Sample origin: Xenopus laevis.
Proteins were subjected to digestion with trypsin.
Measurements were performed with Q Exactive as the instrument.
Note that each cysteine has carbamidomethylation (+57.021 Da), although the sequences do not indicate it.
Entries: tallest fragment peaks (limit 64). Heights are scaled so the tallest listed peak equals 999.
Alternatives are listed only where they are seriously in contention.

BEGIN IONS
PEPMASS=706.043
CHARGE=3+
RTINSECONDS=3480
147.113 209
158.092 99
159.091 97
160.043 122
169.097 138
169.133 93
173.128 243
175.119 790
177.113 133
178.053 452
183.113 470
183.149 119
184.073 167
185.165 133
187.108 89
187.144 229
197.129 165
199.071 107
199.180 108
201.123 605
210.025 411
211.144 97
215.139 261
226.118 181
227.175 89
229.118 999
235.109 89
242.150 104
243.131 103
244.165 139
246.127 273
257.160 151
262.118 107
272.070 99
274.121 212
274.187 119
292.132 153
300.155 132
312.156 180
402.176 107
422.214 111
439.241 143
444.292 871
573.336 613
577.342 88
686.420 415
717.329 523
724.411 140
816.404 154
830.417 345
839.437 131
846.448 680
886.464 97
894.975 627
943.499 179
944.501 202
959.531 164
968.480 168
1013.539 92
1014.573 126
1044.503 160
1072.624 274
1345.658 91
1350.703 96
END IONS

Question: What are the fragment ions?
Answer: {"229.118": "b2", "444.292": "y4", "175.119": "y1", "846.448": "y7", "894.975": "y15^2+", "573.336": "y5", "201.123": "a2", "717.329": "internal PANRYD", "686.420": "y6", "1072.624": "y9", "246.127": "internal LC-CO", "274.121": "internal LC", "944.501": "y16^2+", "312.156": "internal DVP", "197.129": "internal VP", "959.531": "y8", "1044.503": "b9", "257.160": "y2-NH3", "439.241": "internal PANR", "169.097": "internal PA", "300.155": "internal IEG", "274.187": "y2", "199.180": "internal LL-CO", "158.092": "y1-NH3", "886.464": "y15-NH3^2+", "1350.703": "y11", "169.133": "internal VP-CO", "227.175": "internal LL"}

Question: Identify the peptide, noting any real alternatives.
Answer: IDVPANRYDLLCIEGLVR [99%]